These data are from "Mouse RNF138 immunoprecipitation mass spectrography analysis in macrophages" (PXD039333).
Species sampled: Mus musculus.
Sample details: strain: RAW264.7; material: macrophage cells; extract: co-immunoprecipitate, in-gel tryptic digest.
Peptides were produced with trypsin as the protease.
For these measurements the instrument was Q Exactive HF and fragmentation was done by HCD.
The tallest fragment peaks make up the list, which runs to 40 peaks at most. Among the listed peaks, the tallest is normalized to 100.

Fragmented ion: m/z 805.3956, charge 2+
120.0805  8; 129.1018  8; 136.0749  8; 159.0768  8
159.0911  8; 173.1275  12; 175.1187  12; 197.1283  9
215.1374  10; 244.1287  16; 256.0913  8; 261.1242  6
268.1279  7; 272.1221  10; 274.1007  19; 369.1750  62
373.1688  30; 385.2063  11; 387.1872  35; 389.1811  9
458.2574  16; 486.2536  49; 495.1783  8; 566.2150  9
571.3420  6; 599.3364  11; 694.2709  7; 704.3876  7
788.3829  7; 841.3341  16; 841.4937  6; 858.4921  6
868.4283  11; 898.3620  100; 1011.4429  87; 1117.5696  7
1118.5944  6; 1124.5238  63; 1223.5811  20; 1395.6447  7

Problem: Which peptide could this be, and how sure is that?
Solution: ITD[+57.0215]VIIGFQAC[+57.0215]C[+57.0215]R
Reliability: 90%
Next best: none

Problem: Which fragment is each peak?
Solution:
* 120.0805 = immonium F
* 175.1187 = y1
* 197.1283 = b2-H2O
* 215.1374 = b2
* 244.1287 = internal-D[+57.0215]V-CO
* 256.0913 = internal-TD[+57.0215]-H2O
* 272.1221 = internal-D[+57.0215]V
* 274.1007 = internal-TD[+57.0215]
* 369.1750 = b3-H2O
* 373.1688 = internal-TD[+57.0215]V
* 385.2063 = internal-D[+57.0215]VI
* 387.1872 = b3
* 458.2574 = a4
* 486.2536 = b4
* 495.1783 = y3
* 566.2150 = y4
* 571.3420 = a5
* 599.3364 = b5
* 694.2709 = y5
* 841.3341 = y6
* 898.3620 = y7
* 1011.4429 = y8
* 1124.5238 = y9
* 1223.5811 = y10
* 1395.6447 = y11

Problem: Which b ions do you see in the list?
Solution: b2, b3, b4 and b5.

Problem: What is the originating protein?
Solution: Myosin-9 (Myh9, Q8VDD5), residues 779 to 791.

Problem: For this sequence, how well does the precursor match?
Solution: theoretical_mz=805.3949; error=+0.9 ppm.